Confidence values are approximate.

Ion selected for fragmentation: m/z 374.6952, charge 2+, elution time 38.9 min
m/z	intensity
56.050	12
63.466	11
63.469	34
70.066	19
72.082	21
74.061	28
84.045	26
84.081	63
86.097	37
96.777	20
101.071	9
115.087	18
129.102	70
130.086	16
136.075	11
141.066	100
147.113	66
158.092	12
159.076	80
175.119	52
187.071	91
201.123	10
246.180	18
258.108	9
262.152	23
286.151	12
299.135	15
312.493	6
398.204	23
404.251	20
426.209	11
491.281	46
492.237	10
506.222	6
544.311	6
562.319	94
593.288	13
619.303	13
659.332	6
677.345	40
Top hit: ADASGTVK
Confidence: 99%
Competing matches: n/a
Molecular formula: C30H53N9O13; Monoisotopic mass: 747.3763 Da; Explained intensity: 58%; Backbone bonds with an ion: 6 of 7; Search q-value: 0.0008; Neutral mass: 747.376 Da; Order not shown by the fragments: G5-T6
What each peak is:
147.113,y1
246.180,y2
404.251,y4
491.281,y5
562.319,y6
677.345,y7
187.071,b2
258.108,b3
129.102,y1-H2O
130.086,y1-NH3
544.311,y6-H2O
659.332,y7-H2O
159.076,a2
201.123,int(TV)
72.082,Imm-V
74.061,Imm-T
84.081,Imm-K-NH3

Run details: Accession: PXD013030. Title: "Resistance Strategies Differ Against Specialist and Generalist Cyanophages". The sample: organism: Synechococcus; treatment: cyanophage infection. Digestion enzyme: trypsin. Tandem mass spectra were obtained on Q Exactive by means of HCD fragmentation.